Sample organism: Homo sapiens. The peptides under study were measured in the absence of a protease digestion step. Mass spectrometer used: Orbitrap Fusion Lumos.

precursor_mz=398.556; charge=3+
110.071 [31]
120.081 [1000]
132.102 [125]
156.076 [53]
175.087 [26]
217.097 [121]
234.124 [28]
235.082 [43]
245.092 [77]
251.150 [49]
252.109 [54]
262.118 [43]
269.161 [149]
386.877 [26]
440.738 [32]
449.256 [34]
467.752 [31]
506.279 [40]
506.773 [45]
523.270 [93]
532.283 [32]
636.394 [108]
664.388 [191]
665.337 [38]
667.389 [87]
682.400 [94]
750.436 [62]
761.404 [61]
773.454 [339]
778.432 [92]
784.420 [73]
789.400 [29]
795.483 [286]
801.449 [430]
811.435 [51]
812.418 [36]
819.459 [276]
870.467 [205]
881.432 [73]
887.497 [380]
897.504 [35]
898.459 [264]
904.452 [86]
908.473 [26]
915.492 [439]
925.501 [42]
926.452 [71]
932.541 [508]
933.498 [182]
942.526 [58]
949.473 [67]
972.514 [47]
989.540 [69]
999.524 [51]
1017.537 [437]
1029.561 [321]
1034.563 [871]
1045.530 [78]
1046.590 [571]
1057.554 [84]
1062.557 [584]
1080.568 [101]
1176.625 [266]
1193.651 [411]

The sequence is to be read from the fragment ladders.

Taking the precursor at m/z 398.556 with its charge of 3+, we get a neutral mass of 1192.646 Da.

y series | from C-terminus | start H2O + H+ (19.018):
y1 132.102: +113.084 = L/I
y2 269.161: +137.059 = H
y? 667.389: +398.228 = an unassigned stretch
y? 795.483: +128.094 = K
y? 932.541: +137.058 = H
y? 1046.590: +114.049 = N
Gap from the last y ion to MH+: 147.06 = F

b series | from N-terminus | start H+ (1.007):
b2 262.118: +261.111 = a gap consistent with F + N
b? 812.418: +550.300 = an unassigned stretch
b? 925.501: +113.083 = L/I
b? 1062.557: +137.056 = H
Between the last b ion and the whole peptide (MH+ - H2O): 113.09 = L/I

Given the precursor mass, the b ion at 812.418 and the y ion at 667.389 break bonds that are 285.15 apart: a gap consistent with E + R, or V + W

Partial sequence: FNHK(285.15 Da)LHL. Read L as L or I.

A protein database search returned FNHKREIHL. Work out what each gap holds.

RE weighs 285.144, for the gap of 285.15.
Whole peptide: calculated 1192.647 Da, measured 1192.646.

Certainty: high, 99%
Labelled peaks: 110.071 imm. H | 120.081 imm. F | 132.102 y1 | 234.124 a2 | 245.092 b2-NH3 | 251.150 y2-H2O | 262.118 b2 | 269.161 y2 | 523.270 b8-NH3²⁺ | 667.389 y5 | 784.420 a6 | 795.483 y6 | 812.418 b6 | 897.504 a7 | 908.473 b7-NH3 | 925.501 b7 | 932.541 y7 | 1029.561 y8-NH3 | 1034.563 a8 | 1045.530 b8-NH3 | 1046.590 y8 | 1062.557 b8 | 1193.651 p